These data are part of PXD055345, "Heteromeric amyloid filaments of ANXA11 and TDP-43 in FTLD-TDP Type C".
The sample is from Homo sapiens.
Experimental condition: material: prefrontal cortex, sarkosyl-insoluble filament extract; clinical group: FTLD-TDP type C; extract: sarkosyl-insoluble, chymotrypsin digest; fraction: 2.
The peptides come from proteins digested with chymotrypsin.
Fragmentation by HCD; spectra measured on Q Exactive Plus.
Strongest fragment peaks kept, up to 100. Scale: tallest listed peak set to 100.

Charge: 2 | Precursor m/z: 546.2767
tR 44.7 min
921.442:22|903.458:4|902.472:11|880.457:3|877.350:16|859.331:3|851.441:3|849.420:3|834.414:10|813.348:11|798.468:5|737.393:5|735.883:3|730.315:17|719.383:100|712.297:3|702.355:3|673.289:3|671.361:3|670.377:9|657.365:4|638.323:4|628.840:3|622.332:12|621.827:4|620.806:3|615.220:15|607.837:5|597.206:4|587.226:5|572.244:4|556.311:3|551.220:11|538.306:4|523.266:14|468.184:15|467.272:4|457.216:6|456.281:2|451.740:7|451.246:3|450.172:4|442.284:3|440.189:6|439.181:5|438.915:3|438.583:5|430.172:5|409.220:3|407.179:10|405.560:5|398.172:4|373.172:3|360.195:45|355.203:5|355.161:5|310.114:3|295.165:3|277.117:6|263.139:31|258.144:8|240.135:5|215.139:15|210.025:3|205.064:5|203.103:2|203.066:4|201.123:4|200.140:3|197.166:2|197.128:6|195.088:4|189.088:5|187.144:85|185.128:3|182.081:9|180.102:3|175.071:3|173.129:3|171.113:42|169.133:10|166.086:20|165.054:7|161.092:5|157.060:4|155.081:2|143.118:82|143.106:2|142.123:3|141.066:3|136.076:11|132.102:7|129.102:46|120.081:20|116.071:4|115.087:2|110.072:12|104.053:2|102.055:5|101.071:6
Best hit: GLSDPVNRAY
Chance of being right: 99%
Lower-ranked matches: none found
Chemical formula: C47H74N14O16
Theoretical neutral mass: 1090.5407 Da
Share of listed intensity explained: 38%
Bond coverage: 7 of 9
Protein: Protein phosphatase 1F (PPM1F, P49593)
Precursor neutral mass: 1090.539 Da
Order not fixed by the main ion series: G1-L2, R8-A9
Peak labels:
m/z 136.08: imm(Y)
m/z 143.12: a_2
m/z 171.11: b_2
m/z 182.08: y_1
m/z 240.14: b_3-18
m/z 258.14: b_3
m/z 355.16: b_4-18
m/z 360.20: y_6^2
m/z 373.17: b_4
m/z 409.22: y_3
m/z 467.27: PVNR internal
m/z 523.27: y_4
m/z 538.31: PVNRA internal
m/z 622.33: y_5
m/z 702.36: y_6-17
m/z 719.38: y_6
m/z 834.41: y_7
m/z 921.44: y_8